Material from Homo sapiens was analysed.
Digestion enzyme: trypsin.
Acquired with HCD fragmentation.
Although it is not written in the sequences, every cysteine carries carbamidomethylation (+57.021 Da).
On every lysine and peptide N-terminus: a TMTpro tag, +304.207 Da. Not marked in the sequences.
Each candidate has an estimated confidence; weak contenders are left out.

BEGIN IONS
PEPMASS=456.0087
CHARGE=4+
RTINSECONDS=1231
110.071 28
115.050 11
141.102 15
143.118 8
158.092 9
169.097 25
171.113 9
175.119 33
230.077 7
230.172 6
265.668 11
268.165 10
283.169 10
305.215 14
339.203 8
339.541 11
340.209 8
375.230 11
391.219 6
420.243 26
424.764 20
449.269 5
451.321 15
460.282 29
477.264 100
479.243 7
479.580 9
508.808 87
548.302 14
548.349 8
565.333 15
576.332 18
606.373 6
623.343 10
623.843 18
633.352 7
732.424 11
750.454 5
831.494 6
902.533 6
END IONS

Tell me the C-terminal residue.
That is arginine (R).

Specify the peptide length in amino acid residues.
Its length is 15 residues.

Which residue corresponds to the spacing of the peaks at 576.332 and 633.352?
A residue mass of 57.021, that of glycine (G), matches the observed gap of 57.020.

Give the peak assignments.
[(110.071, "immonium H"), (115.050, "GG internal"), (141.102, "PA-CO internal"), (143.118, "AV-CO internal"), (158.092, "y1-NH3"), (169.097, "PA internal"), (171.113, "AV internal"), (175.119, "y1"), (230.077, "GGD internal"), (268.165, "PAV internal"), (283.169, "y4²⁺"), (305.215, "cleaved tag"), (339.203, "PAVA internal"), (339.541, "y9³⁺"), (375.230, "y6²⁺"), (391.219, "PHR internal"), (420.243, "b1"), (424.764, "y7²⁺"), (449.269, "a2"), (460.282, "y8²⁺"), (477.264, "b2"), (508.808, "y9²⁺"), (548.302, "y4-NH3"), (565.333, "y4"), (576.332, "b3"), (623.343, "y12²⁺"), (633.352, "b4"), (732.424, "y6-NH3"), (831.494, "y7-NH3"), (902.533, "y8-NH3")]

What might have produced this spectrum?
DGVGGDPAVALPHRR
Probability correct: 0.99
Next best: nothing close

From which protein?
Protein ERGIC-53 (LMAN1, P49257), residues 31 to 45.

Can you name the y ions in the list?
y1, y4, y6, y7, y8, y9 and y12.